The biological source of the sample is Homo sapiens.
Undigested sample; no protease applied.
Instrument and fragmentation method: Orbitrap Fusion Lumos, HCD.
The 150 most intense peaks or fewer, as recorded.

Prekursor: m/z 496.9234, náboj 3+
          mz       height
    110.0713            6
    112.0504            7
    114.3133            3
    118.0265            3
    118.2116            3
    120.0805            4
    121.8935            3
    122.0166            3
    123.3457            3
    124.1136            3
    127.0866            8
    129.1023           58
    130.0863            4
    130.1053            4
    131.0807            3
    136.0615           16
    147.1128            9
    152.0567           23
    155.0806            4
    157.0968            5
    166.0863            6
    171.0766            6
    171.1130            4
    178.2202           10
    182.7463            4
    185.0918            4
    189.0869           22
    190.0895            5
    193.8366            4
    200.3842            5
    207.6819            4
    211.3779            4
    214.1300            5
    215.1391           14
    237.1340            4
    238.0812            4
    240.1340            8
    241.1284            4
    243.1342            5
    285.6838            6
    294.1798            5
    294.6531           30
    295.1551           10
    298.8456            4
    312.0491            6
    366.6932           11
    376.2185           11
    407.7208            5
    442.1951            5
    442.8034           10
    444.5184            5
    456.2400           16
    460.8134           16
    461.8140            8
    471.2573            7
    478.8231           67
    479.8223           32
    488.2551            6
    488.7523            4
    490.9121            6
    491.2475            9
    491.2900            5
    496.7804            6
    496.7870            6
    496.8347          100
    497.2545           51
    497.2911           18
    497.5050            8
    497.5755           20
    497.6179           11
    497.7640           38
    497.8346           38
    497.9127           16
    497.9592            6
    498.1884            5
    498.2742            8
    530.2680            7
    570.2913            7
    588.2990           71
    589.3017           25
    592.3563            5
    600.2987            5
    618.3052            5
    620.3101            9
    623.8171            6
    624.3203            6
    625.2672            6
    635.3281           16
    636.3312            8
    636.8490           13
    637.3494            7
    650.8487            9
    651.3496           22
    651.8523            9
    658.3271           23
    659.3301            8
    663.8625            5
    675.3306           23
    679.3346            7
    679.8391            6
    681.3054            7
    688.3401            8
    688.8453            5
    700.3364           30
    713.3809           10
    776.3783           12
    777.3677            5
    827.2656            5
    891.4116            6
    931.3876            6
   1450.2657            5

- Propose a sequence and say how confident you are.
  LEKAGVDTSPDTQK [99%]

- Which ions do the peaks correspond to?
  588.30: y5
129.10: y1-H2O
294.65: y5++
589.30: y5 13C
675.33: y6
215.14: a2
776.38: y7
376.22: y3
295.16: y5++ 13C
713.38: b7
147.11: y1
491.25: y4
688.34: y13++
570.29: y5-H2O
679.33: y13-H2O++
679.84: y13-H2O++ 13C
623.82: y12++
624.32: y12++ 13C
891.41: y8
688.85: y13++ 13C
442.20: internal-PDTQ
243.13: b2
407.72: b8++
130.09: y1-NH3
130.11: y1-H2O 13C

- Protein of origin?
  Thioredoxin reductase 2, mitochondrial (TXNRD2, Q9NNW7), residues 327 to 340.

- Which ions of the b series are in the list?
  b2, b7 and b8.